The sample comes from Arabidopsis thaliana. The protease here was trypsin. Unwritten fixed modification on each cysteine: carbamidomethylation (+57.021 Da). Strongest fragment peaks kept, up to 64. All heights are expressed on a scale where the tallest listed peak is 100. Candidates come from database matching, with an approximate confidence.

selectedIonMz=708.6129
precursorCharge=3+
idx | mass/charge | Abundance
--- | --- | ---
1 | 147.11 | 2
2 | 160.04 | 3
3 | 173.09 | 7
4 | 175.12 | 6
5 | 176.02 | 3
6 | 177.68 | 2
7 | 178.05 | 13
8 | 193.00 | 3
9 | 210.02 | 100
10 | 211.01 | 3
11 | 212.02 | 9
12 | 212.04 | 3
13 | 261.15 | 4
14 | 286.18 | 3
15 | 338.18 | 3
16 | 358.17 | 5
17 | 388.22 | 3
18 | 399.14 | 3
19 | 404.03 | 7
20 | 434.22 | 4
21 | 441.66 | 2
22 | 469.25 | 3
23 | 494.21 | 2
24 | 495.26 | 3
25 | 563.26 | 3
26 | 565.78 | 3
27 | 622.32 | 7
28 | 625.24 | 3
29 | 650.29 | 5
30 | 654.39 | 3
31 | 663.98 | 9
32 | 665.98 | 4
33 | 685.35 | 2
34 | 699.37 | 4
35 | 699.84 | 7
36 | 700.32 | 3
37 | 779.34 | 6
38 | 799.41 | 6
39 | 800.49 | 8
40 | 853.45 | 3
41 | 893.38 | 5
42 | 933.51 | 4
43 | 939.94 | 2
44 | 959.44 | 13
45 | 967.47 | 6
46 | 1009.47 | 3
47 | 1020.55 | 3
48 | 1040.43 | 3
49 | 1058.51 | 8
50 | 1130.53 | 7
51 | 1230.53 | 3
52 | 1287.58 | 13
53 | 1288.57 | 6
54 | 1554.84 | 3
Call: TCHPEPCDSFNESEAGMR
Posterior probability: 90%
Chemical formula: C84H126N26O33S3 | Mass error: +1.2 ppm | Matched intensity: 12% | Bond coverage: 10 of 17 | Measured neutral mass: 2122.817 Da | Stretches of unproven order: T1-H3, P4-E5, P6-C7, D8-S9, A15-M17
Annotation: 175.12 y1, 434.22 y4, 563.26 y5, 650.29 y6, 779.34 y7, 893.38 y8, 1040.43 y9, 399.14 b3, 625.24 b5, 441.66 b7 2+